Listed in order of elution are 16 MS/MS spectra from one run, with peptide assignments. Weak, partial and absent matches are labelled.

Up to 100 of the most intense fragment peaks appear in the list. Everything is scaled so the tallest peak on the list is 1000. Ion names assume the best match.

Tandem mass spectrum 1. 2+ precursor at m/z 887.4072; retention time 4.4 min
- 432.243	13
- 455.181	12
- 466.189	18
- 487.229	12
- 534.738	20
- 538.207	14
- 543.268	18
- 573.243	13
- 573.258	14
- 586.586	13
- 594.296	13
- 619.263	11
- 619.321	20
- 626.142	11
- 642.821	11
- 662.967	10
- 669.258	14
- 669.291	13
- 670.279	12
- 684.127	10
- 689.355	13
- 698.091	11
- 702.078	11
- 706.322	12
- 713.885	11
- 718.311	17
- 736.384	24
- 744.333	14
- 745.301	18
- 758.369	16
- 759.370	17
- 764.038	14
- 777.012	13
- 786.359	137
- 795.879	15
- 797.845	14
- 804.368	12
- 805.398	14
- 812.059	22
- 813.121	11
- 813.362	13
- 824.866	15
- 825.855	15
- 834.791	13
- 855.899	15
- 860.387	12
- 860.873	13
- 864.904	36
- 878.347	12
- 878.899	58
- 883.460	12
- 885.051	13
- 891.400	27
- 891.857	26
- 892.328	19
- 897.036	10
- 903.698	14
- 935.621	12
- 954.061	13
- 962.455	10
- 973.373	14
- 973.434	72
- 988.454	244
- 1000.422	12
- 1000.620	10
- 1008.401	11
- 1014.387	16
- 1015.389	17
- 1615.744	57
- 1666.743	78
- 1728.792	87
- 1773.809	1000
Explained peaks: parent 1773.81 | y9 988.45 | b7 786.36 | parent-NH3++ 878.90 | y15 1615.74 | y8 891.40 | y5-H2O 543.27 | a7 758.37 | y4 432.24 | y7 804.37
Candidate peptides:
#1 [Carbamidomethyl]-TPESTNVPSDQEPTSK 40%

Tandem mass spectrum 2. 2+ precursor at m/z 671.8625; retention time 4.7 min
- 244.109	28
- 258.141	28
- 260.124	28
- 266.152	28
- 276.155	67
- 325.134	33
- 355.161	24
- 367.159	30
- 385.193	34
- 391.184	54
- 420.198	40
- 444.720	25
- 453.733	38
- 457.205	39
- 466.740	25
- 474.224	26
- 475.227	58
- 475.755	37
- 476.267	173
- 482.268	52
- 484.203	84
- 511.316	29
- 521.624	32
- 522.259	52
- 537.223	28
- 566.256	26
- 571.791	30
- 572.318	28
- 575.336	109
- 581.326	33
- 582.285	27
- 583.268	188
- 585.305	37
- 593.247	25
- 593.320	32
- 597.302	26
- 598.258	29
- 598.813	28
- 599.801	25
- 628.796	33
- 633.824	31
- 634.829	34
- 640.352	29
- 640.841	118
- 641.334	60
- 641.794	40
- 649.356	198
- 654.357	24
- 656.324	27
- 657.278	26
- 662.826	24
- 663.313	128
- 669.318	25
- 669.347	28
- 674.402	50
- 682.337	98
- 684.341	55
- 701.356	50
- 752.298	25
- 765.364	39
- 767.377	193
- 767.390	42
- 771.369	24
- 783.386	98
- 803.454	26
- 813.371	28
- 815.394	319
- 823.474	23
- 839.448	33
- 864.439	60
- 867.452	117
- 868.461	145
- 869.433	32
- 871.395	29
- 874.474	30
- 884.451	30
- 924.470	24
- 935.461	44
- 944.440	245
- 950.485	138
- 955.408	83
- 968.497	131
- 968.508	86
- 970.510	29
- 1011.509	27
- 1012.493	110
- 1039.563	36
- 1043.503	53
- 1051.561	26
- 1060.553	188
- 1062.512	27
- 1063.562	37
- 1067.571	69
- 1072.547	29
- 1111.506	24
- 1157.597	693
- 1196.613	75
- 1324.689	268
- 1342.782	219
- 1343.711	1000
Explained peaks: y11 1157.60 | y10 1060.55 | internal PGEAEV 583.27 | y4 476.27 | b9-H2O 950.49 | b8 867.45 | y5 575.34 | b9 968.51 | internal PGEAE 484.20 | b11 1196.61 | b10 1067.57 | y2 276.16 | b5-H2O 522.26 | y6 674.40 | b9-H2O++ 475.76 | y8 874.47 | y2-H2O 258.14 | b2-NH3 266.15 | b11++ 598.81 | y7 803.45 | b6 669.32 | internal PGEA 355.16
Candidate peptides:
#1 [Carbamidomethyl]-KPGEAEVVTVEK 75%
#2 K[Carbamidomethyl]PGEAEVVTVEK 10%
Too few site-determining ions to place the modification firmly.

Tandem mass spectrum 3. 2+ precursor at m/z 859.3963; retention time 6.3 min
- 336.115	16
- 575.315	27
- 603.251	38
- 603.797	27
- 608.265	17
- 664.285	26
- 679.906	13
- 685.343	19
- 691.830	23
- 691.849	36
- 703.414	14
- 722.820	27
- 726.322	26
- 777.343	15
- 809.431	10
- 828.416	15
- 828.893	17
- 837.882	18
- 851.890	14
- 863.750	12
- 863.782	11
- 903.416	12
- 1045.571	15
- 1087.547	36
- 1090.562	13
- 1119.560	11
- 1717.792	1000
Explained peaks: parent 1717.79 | y14++ 691.85 | y11 1087.55 | y6 575.32 | y12-H2O++ 603.80 | b2 336.12 | b15-H2O++ 777.34
Candidate peptides:
#1 [Carbamidomethyl]-YDGTHPC[Carbamidomethyl]LAAATQAGK 35%

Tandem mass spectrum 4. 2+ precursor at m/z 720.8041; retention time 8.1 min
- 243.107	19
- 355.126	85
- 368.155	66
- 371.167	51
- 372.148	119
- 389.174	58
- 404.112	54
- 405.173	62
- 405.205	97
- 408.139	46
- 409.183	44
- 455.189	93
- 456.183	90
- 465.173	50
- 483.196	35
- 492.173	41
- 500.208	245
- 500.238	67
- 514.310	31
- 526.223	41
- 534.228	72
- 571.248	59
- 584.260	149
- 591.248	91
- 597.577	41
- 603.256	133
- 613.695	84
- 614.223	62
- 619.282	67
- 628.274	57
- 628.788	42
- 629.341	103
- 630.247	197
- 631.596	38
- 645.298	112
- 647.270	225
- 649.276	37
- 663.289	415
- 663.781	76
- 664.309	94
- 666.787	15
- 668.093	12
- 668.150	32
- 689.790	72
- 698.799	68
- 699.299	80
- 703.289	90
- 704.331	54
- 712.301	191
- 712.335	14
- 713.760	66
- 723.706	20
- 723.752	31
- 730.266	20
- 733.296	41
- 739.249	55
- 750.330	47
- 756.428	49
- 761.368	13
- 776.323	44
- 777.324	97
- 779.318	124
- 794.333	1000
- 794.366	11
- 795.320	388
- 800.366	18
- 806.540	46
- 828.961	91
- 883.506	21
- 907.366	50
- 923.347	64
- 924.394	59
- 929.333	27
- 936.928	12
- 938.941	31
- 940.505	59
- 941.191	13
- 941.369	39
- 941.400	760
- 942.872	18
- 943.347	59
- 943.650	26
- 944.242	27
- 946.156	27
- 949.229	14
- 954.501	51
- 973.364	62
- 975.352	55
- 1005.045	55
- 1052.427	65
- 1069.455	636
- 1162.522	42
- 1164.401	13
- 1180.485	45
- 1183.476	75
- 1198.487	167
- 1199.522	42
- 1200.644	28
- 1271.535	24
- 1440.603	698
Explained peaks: y6 794.33 | y7 941.40 | parent 1440.60 | y8 1069.46 | y5 663.29 | b5 500.21 | b6 647.27 | b6-NH3 630.25 | parent-NH3++ 712.30 | y9 1198.49 | b4 372.15 | y3 405.21 | y9-NH3++ 591.25 | y11++ 663.78 | a6 619.28 | y8-NH3 1052.43 | internal EQF 405.17 | b8 907.37 | y9-H2O 1180.49 | y6-H2O 776.32 | y8-H2O++ 526.22 | b3 243.11
Candidate peptides:
#1 [Carbamidomethyl]-GGAEQFMEETER 60%

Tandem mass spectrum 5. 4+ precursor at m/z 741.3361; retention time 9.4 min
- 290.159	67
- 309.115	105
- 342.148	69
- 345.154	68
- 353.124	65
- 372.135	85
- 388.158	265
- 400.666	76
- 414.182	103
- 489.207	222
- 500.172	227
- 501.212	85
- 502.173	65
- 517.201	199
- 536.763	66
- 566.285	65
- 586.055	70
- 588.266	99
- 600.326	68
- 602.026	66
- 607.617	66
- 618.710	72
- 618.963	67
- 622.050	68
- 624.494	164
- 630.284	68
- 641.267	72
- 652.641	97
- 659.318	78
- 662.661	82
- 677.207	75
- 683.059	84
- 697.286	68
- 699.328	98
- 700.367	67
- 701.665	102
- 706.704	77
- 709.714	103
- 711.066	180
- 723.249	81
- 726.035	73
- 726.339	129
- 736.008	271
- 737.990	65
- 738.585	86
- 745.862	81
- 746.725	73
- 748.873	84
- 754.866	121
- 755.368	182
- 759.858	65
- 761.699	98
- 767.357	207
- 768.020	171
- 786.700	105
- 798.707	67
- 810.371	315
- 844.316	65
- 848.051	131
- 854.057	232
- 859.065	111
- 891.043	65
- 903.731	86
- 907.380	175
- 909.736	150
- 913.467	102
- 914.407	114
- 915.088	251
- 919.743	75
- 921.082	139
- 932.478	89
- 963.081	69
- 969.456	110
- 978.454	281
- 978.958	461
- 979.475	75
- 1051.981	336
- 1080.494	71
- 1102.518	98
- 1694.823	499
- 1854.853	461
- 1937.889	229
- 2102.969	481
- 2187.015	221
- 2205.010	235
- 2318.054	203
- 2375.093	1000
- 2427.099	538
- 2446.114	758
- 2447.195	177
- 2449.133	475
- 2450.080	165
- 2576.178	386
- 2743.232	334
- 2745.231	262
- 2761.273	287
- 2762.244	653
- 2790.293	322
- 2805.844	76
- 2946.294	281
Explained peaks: y20 2375.09 | y21 2446.11 | y14 1694.82 | y17 2102.97 | y16++ M+1 978.96 | y15 1854.85 | y17++ 1051.98 | y23-H2O 2743.23 | y16++ 978.45 | b3 388.16 | y16-H2O 1937.89 | b4-NH3 500.17 | a4 489.21 | y19 2318.05 | b4 517.20 | y12++ M+1 755.37 | y23+++ 921.08 | y12++ 754.87 | y22+++ 859.07 | y16-H2O++ 969.46 | y17+++ 701.67 | y18++ 1102.52 | y16+++ 652.64 | y12-H2O++ 745.86 | y15+++ 618.96 | y9++ 536.76
Candidate peptides:
#1 SNWEAGNTFTC[Carbamidomethyl]SVLH[Carbamidomethyl]EGLHNHHTEK 15%
#2 SNWEAGNTFTC[Carbamidomethyl]SVLHEGLHNH[Carbamidomethyl]HTEK 15%
#3 SNWEAGNTFTC[Carbamidomethyl]SVLHEGLHNHH[Carbamidomethyl]TEK 15%
#4 SNWEAGNTFTC[Carbamidomethyl]SVLHEGLH[Carbamidomethyl]NHHTEK 15%
Too few site-determining ions to place the modification firmly.

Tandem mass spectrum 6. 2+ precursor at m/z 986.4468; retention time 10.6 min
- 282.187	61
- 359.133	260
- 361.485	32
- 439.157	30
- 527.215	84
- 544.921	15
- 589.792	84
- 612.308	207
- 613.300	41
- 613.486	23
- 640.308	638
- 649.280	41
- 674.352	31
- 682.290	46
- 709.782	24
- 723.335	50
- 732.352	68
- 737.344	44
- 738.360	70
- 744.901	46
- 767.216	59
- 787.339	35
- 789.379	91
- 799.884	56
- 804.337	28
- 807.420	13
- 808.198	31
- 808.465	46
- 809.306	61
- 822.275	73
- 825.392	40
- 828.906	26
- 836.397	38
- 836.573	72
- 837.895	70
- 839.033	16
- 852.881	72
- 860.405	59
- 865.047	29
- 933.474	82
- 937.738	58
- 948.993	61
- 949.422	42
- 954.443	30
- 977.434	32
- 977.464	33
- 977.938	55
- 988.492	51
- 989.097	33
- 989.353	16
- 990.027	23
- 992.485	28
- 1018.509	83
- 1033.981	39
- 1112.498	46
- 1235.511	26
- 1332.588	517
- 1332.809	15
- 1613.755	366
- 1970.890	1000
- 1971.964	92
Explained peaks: b5 640.31 | y12 1332.59 | y15 1613.76 | b2 359.13 | a5 612.31 | y7 789.38 | b4 527.22 | y8 860.41 | parent-NH3++ 977.94 | y9 988.49 | y13++ 723.34 | b9 1112.50 | b6 737.34 | parent-H2O++ 977.43 | y6 674.35 | y11 1235.51
Candidate peptides:
#1 [Carbamidomethyl]-WDPAIPSC[Carbamidomethyl]QADSGLQNR 40%

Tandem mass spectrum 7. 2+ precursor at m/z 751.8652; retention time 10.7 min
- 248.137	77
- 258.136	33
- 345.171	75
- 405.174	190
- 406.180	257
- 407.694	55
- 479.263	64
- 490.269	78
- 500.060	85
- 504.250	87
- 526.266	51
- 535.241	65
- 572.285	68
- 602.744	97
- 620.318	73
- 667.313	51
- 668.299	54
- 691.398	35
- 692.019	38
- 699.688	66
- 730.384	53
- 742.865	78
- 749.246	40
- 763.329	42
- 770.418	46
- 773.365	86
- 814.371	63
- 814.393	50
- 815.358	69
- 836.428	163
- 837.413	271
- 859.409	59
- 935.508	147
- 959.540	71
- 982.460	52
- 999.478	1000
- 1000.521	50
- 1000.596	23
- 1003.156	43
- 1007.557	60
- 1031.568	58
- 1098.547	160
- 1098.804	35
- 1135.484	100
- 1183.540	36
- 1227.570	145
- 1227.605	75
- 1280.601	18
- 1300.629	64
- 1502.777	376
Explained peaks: y8 999.48 | b3 405.17 | y7 836.43 | y9 1098.55 | b4 504.25 | y4 490.27 | parent-H2O++ 742.87 | a2 248.14 | y10 1227.61 | b6 814.37 | y8-NH3 982.46 | b5 667.31
Candidate peptides:
#1 [Carbamidomethyl]-FAEVYFAQSQQK 70%

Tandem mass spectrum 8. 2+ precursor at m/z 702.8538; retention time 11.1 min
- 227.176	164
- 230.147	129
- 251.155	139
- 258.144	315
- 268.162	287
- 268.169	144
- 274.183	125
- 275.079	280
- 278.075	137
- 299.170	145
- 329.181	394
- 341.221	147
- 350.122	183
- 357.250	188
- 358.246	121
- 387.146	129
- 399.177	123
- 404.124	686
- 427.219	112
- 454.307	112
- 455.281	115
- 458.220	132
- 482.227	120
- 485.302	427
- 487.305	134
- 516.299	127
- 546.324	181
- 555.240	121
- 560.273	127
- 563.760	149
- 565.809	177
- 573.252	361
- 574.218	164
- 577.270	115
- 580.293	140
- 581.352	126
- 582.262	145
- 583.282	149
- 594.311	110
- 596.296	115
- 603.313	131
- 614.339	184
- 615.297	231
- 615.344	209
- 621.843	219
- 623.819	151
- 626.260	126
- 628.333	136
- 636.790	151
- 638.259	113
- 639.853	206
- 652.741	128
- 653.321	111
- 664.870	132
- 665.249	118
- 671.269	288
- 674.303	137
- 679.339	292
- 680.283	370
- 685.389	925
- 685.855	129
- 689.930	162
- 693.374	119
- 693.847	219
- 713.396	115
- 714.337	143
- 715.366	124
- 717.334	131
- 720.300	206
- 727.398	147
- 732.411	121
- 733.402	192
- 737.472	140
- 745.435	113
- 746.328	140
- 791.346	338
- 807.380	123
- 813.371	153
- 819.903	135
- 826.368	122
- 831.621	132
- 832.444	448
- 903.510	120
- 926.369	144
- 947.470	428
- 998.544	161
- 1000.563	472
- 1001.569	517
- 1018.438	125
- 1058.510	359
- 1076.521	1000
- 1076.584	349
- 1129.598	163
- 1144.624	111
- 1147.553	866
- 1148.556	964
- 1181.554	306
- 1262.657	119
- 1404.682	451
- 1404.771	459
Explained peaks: y9 1076.52 | y10 M+1 1148.56 | y6 685.39 | y10 1147.55 | parent 1404.68 | y7 832.44 | y8 947.47 | y4 485.30 | b3 329.18 | b5 573.25 | y9-H2O 1058.51 | b7 791.35 | b2 258.14 | parent-H2O++ 693.85 | b6 720.30 | y3 357.25 | y5 614.34 | b4 458.22 | a2 230.15 | b5-H2O 555.24
Candidate peptides:
#1 [Carbamidomethyl]-SLAEDFAEQPIK 70%

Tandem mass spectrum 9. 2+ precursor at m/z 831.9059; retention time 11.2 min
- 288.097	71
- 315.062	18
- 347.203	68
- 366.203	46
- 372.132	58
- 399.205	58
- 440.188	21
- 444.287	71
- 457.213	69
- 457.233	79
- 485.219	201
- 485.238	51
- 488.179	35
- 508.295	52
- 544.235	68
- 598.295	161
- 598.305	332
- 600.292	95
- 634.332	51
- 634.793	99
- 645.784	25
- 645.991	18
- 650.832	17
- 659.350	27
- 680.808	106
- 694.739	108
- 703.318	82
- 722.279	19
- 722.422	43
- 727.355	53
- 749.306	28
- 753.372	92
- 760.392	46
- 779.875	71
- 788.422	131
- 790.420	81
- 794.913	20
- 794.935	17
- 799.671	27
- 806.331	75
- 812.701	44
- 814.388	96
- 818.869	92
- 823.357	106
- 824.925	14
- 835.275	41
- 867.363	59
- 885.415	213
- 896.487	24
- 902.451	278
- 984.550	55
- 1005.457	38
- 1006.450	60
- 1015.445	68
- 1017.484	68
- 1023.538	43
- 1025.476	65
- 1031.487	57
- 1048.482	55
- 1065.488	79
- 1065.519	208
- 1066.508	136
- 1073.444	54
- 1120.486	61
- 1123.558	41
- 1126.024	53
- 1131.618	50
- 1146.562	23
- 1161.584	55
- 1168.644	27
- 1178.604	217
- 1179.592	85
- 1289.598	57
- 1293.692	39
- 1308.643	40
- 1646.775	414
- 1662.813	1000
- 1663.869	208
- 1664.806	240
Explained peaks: parent 1662.81 | b5 598.31 | y8 902.45 | y10 1178.60 | y8-NH3 885.42 | y9 1065.52 | b4 485.22 | y7 788.42 | b3 372.13 | y10-NH3 1161.58 | y9-NH3 1048.48
Candidate peptides:
#1 [Carbamidomethyl]-GPC[Carbamidomethyl]IIYNEDNGIIK 40%

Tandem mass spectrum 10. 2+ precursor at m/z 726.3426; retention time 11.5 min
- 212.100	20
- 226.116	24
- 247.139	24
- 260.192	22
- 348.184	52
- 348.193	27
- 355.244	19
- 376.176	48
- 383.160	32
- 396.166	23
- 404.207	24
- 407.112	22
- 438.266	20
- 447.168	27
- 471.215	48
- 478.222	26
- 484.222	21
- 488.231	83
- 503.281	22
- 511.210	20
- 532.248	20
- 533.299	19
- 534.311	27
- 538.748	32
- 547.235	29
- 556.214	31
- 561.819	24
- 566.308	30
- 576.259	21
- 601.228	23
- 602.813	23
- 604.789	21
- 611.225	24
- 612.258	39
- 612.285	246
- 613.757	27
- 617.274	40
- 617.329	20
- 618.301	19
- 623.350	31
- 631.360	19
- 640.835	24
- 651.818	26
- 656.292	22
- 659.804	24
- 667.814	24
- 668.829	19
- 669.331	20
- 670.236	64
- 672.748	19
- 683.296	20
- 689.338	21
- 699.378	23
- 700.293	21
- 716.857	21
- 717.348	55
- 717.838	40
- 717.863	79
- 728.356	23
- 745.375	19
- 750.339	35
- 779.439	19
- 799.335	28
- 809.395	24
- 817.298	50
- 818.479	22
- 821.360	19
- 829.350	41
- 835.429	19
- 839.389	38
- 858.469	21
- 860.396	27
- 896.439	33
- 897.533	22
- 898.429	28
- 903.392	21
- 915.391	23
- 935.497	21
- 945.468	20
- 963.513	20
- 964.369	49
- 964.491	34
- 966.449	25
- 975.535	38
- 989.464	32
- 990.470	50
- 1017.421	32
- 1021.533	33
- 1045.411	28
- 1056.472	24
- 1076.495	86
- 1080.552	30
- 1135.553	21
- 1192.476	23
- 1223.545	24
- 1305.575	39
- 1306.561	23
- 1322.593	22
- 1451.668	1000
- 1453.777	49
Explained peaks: parent 1451.67 | y10++ 612.29 | y9 1076.50 | parent-H2O++ 717.35 | b7 829.35 | parent-NH3++ 717.84 | b11 1305.58 | y8 989.46 | a9 1017.42 | y9++ 538.75 | y5 623.35 | b9 1045.41 | a3 348.19 | y10 1223.55 | b10 1192.48 | y2 260.19 | y11++ M+1 669.33 | y11++ 668.83
Candidate peptides:
#1 DLFSDGH[Carbamidomethyl]SEFLK 45%
#2 DLFSD[Carbamidomethyl]GHSEFLK 25%
Too few site-determining ions to place the modification firmly.

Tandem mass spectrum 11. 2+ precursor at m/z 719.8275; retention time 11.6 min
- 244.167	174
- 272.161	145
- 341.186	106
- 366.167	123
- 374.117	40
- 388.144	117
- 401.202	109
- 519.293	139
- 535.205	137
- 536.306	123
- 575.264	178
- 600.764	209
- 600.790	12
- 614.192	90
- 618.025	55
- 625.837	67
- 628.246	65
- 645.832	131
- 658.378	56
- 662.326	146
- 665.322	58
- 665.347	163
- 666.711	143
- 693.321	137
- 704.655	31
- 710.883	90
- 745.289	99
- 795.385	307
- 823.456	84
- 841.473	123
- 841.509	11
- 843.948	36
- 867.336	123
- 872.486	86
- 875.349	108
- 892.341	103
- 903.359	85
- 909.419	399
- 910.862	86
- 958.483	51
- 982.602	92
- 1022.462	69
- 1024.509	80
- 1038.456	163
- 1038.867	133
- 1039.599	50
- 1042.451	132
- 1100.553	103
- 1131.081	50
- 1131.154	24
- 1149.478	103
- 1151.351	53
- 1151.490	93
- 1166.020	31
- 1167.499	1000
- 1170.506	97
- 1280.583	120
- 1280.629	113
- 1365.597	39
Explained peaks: y9 1167.50 | y7 909.42 | a2 244.17 | y5 665.35 | y8 1038.46 | b2 272.16 | y4 536.31 | y10 1280.58 | b3 401.20 | y9-H2O 1149.48 | b7 903.36 | internal EED 374.12
Candidate peptides:
#1 [Carbamidomethyl]-TLEEDEEELFK 60%

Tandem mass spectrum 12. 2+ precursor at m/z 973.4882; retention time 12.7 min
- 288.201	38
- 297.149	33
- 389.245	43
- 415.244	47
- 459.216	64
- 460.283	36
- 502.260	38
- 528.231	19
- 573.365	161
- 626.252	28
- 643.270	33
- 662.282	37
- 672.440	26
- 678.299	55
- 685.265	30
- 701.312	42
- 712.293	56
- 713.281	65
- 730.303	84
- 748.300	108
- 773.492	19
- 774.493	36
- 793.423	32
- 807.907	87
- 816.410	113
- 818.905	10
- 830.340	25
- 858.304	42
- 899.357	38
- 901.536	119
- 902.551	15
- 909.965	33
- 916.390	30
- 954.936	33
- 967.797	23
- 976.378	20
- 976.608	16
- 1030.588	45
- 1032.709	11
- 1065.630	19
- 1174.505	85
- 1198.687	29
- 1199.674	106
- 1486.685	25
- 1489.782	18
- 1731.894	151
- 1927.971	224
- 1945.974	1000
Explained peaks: parent 1945.97 | y5 573.37 | y8 901.54 | y16++ 816.41 | b8 748.30 | y16-NH3++ 807.91 | b8-H2O 730.30 | b5 459.22 | y9 1030.59 | y3 389.25 | y2 288.20 | y4 460.28 | b3-H2O 297.15 | b7-H2O 643.27 | b10 916.39 | y11 1198.69 | y6 672.44 | b15 1486.69 | y7 773.49
Candidate peptides:
#1 [Carbamidomethyl]-ASVGSDSSPAEQTVLATLR 70%

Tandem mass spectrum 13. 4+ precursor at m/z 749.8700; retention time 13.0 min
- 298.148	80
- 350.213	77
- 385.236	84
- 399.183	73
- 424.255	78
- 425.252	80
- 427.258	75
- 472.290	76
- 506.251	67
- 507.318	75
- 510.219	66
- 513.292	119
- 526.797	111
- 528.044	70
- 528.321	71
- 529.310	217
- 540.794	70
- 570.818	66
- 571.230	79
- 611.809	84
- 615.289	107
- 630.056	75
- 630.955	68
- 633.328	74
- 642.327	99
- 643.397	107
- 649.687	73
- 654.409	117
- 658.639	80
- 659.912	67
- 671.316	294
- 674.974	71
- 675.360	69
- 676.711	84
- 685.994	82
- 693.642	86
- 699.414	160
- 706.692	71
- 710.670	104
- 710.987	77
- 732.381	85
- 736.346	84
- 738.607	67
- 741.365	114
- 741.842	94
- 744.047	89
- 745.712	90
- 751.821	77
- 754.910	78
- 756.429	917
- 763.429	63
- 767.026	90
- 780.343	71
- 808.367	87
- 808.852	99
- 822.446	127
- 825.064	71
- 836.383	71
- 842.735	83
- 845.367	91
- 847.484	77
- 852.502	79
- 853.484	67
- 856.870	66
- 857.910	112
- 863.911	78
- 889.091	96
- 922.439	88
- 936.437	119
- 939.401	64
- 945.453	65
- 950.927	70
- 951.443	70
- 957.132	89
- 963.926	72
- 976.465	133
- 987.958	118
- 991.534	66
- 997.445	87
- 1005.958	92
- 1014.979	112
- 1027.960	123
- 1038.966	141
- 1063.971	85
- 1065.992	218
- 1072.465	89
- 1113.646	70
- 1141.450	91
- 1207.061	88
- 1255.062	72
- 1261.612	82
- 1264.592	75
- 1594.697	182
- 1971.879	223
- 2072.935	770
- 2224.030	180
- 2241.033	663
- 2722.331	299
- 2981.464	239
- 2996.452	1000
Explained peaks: parent 2996.45 | b6 756.43 | y18 2072.94 | y20 2241.03 | y12++ 671.32 | y17 1971.88 | b4 529.31 | y20-NH3 2224.03 | y9 976.47 | y18-H2O++ 1027.96 | b9++ 513.29 | b11++ 642.33 | y19-NH3++ 1063.97 | b19+++ 736.35 | internal PVLN 424.26 | b7++ 427.26 | b11-H2O++ 633.33 | internal PATE 399.18 | y6 675.36 | b7 853.48
Candidate peptides:
#1 [Carbamidomethyl]-KFPVLNPATEEVIC[Carbamidomethyl]HVEEGDKADVDK 25%

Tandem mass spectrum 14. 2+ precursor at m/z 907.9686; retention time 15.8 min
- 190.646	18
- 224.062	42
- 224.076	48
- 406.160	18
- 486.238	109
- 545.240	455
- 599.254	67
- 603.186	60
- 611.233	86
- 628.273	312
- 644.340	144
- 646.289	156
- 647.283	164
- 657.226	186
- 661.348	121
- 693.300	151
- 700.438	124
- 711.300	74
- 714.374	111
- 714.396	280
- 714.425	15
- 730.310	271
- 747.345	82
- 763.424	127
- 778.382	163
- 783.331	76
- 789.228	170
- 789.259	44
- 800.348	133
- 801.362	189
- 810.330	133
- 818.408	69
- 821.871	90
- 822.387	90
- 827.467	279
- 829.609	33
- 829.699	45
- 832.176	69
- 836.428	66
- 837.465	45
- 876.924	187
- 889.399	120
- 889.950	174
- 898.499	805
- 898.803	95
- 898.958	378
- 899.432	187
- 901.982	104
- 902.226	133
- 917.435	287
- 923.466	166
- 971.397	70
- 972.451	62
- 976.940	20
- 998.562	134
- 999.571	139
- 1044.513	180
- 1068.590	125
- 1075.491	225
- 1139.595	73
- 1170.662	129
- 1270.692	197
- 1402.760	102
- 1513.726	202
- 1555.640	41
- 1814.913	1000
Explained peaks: y8 898.50 | b4 545.24 | parent-H2O++ 898.96 | b5-H2O 628.27 | b8 917.44 | y7 827.47 | b6-NH3 730.31 | y12 1270.69 | b8-H2O 899.43 | b5 646.29 | b7-H2O 800.35 | y10 1068.59 | y6 714.37 | b6 747.35
Candidate peptides:
#1 [Carbamidomethyl]-LMNETTAVALAYGIYK 40%

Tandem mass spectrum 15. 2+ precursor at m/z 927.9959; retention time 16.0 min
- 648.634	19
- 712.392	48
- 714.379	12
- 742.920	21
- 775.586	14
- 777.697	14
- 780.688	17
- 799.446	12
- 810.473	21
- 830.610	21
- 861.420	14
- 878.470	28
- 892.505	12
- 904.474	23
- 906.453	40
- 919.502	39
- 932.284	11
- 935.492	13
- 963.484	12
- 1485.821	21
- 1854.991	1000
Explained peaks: parent 1854.99 | b7 712.39 | b8 906.45 | parent-NH3++ 919.50 | a8 878.47 | y13++ 742.92 | a9 935.49 | y8 892.51 | b9 963.48 | y14++ 799.45
Candidate peptides:
#1 GEALDLLH[Carbamidomethyl]GSLFLSTPK 35%

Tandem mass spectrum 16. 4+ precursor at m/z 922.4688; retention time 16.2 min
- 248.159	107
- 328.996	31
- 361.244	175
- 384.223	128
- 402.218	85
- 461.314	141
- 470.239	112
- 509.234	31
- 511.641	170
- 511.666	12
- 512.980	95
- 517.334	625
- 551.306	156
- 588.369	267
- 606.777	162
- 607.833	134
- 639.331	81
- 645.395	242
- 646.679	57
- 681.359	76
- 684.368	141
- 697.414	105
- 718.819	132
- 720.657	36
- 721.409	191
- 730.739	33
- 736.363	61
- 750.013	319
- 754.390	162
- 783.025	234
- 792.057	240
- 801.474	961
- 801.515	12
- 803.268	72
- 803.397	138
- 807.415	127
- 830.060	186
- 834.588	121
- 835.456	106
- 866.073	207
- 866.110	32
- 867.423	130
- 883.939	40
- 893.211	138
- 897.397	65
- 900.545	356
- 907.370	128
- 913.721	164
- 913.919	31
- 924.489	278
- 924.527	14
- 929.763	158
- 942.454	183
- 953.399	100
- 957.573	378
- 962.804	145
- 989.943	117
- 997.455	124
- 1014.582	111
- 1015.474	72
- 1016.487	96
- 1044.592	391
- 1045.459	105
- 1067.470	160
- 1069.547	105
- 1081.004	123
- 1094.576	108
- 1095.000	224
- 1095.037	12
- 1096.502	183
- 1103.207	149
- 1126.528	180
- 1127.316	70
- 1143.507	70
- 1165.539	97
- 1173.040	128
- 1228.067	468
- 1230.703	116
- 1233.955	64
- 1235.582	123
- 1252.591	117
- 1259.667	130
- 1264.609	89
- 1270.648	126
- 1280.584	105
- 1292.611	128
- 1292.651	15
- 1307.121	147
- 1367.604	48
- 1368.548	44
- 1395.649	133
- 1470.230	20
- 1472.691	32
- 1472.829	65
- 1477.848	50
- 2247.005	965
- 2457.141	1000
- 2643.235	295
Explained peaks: b23 2457.14 | b21 2247.01 | y8 801.47 | y5 517.33 | y11 1044.59 | y10 957.57 | y9 900.55 | b24 2643.24 | y6 588.37 | y3 361.24 | b26+++ 929.76 | b27+++ 962.80 | b4 384.22 | y12 1230.70 | y30+++ 1069.55
Candidate peptides:
#1 LGVNPTSC[Carbamidomethyl]H[Carbamidomethyl]GWVLGEHGDSSVPIWSGVNVAGVTLK 10%
#2 LGVNPTSC[Carbamidomethyl]HGWVLGEH[Carbamidomethyl]GDSSVPIWSGVNVAGVTLK 10%
#3 [Carbamidomethyl]-LGVNPTSC[Carbamidomethyl]HGWVLGEHGDSSVPIWSGVNVAGVTLK 5%
Too few site-determining ions to place the modification firmly.

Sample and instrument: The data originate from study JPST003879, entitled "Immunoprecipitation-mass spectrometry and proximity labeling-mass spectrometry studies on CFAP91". Biological source: Mus musculus. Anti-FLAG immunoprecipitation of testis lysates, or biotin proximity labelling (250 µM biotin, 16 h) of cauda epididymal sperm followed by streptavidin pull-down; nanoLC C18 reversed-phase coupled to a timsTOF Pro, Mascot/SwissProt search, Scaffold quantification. Experimental condition: method: nanoLC-MS/MS, timsTOF Pro. Cleavage enzyme: trypsin.